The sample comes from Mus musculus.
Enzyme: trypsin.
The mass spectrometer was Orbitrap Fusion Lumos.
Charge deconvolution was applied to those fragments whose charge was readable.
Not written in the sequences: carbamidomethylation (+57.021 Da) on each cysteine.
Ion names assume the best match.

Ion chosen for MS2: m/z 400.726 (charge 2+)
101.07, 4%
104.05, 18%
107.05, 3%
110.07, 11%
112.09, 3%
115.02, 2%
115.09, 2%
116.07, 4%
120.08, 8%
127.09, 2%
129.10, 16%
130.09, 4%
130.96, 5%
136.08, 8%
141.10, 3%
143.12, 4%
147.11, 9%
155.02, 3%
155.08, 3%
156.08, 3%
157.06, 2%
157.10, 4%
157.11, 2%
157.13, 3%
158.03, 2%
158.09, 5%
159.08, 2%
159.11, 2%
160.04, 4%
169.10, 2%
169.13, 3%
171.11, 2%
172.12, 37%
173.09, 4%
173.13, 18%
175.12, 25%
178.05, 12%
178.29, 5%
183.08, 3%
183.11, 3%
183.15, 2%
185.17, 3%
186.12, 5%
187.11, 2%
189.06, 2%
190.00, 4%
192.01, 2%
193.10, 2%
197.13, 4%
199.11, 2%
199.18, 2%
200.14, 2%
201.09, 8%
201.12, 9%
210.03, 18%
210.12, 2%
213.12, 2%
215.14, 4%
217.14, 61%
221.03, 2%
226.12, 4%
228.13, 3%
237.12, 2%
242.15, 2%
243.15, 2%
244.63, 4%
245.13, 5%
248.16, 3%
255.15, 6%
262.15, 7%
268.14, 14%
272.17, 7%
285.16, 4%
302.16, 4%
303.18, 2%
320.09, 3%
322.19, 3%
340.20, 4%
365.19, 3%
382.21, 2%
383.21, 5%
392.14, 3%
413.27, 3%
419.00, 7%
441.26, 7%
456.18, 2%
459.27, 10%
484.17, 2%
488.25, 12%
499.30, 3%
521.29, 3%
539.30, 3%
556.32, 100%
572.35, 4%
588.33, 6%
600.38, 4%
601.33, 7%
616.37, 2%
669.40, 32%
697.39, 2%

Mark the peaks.
556.32 is y5, 217.14 is a2, 669.40 is y6, 175.12 is y1, 104.05 is imm M, 459.27 is y4, 441.26 is b4, 245.13 is b2, 158.09 is y1-NH3, 101.07 is imm Q, 112.09 is imm R-NH3, 303.18 is y2, 157.11 is y1-H2O

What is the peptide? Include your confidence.
MLPVGQR 0.95